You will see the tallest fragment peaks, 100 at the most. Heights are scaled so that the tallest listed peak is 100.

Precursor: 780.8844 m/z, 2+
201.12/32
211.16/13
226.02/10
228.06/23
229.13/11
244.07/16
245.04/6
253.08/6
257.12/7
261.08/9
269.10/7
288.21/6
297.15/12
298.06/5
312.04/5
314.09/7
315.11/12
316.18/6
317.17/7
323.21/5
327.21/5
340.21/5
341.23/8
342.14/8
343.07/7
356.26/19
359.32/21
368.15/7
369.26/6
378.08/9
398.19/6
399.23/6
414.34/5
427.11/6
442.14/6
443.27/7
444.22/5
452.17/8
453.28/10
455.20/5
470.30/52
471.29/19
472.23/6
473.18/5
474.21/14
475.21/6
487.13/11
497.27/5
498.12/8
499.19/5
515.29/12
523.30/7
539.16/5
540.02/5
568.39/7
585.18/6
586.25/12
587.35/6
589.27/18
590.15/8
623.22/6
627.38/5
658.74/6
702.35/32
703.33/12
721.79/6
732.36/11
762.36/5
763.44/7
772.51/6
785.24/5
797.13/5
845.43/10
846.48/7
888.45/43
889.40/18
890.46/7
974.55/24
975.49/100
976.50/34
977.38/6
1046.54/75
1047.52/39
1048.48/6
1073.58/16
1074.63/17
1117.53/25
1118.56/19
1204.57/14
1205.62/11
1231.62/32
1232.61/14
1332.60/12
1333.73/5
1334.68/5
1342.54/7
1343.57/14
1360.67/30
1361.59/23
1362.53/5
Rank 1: TVENAASWIDDALR [0.99]
Chemical formula: C67H105N19O24; Theoretical neutral mass: 1559.7580 Da; Precursor mass error: -2.4 ppm; Bonds covered: 11 of 13; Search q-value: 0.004; Termini: one end was not made by the enzyme
Matched peaks: 201.12 (b2+), 288.21 (y2+), 341.23 (y3-H2O+), 359.32 (y3+), 427.11 (b4-NH3+), 444.22 (b4+), 474.21 (y4+), 475.21 (y4+ 13C), 497.27 (b5-H2O+), 515.29 (b5+), 568.39 (b6-H2O+), 586.25 (b6+), 587.35 (b6+ 13C), 589.27 (y5+), 590.15 (y5+ 13C), 702.35 (y6+), 703.33 (y6+ 13C), 888.45 (y7+), 889.40 (y7+ 13C), 975.49 (y8+), 976.50 (y8+ 13C), 1046.54 (y9+), 1047.52 (y9+ 13C), 1117.53 (y10+), 1118.56 (y10+ 13C), 1231.62 (y11+), 1232.61 (y11+ 13C), 1342.54 (y12-H2O+), 1343.57 (y12-NH3+), 1360.67 (y12+), 1361.59 (y12+ 13C)

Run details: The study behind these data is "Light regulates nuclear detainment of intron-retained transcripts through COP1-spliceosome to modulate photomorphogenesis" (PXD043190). Taxonomy: Arabidopsis thaliana. Experimental condition: genotype: DCS6 overexpression (YFP tag); treatment: immunoprecipitation bait DCS6 (YFP tag). For digestion, trypsin was used. How were the spectra acquired? On Orbitrap Fusion, using HCD. MS2 resolution: low (0.5 m/z tolerance).